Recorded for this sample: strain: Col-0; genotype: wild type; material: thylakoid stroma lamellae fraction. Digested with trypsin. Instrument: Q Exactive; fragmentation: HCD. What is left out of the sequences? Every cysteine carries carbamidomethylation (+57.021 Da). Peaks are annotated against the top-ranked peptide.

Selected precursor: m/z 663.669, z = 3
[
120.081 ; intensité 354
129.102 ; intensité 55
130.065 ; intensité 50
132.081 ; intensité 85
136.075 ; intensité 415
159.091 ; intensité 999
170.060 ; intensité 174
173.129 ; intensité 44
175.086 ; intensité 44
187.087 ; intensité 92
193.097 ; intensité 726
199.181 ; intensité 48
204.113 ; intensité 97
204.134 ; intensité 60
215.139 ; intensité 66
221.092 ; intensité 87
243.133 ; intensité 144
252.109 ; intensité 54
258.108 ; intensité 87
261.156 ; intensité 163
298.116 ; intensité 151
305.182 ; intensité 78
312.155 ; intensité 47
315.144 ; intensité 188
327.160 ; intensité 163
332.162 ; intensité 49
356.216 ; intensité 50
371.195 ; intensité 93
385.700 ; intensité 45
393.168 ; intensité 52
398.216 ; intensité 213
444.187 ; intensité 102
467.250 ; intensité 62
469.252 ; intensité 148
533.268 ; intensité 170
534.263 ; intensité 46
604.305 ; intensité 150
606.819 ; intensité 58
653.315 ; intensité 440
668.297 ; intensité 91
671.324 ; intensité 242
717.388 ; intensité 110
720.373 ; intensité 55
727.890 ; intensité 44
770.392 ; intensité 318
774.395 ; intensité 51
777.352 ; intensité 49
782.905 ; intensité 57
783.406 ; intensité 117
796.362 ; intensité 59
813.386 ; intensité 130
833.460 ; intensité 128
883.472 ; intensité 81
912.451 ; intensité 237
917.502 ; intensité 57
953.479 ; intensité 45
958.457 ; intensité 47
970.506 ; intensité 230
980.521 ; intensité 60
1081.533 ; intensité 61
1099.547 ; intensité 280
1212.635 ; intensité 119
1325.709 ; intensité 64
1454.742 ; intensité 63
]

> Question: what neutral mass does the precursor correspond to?
1987.985 Da [(m/z − 1.00728) × 3].

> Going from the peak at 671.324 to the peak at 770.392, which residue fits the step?
The gap equals 99.068 and corresponds to valine (V), which has a residue mass of 99.068.

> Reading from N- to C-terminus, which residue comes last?
K, that is, lysine.

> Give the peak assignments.
261.156 y2, 398.216 y3, 469.252 y4, 671.324 y5, 770.392 y6, 385.700 y6(2+), 883.472 y7, 970.506 y8, 1099.547 y9, 1212.635 y10, 606.819 y10(2+), 1325.709 y11, 1454.742 y12, 727.890 y12(2+), 221.092 b2, 777.352 b6, 129.102 y1-H2O, 953.479 y8-NH3, 1081.533 y9-H2O, 782.905 y13-H2O(2+), 783.406 y13-NH3(2+), 193.097 a2, 215.139 int(EL-CO), 243.133 int(EL), 252.109 int(HN), 258.108 int(QE), 315.144 int(WQ), 356.216 int(ELI), 444.187 int(WQE), 136.075 imm(Y), 159.091 imm(W)

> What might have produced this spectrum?
GYWQELIESIVW[+15.9949]AHNK (confidence 90%)

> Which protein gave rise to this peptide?
Photosystem I P700 chlorophyll a apoprotein A1 (psaA, P56766), residues 690 to 705; the same sequence is also encoded elsewhere (other genes: 1).

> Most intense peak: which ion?
At m/z 159.091 the ion is imm(W), which denotes the immonium ion of tryptophan.

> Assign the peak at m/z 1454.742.
The ion observed at m/z 1454.742 is y12. It represents the last 12 residues (ELIESIVWAHNK), charge 1+.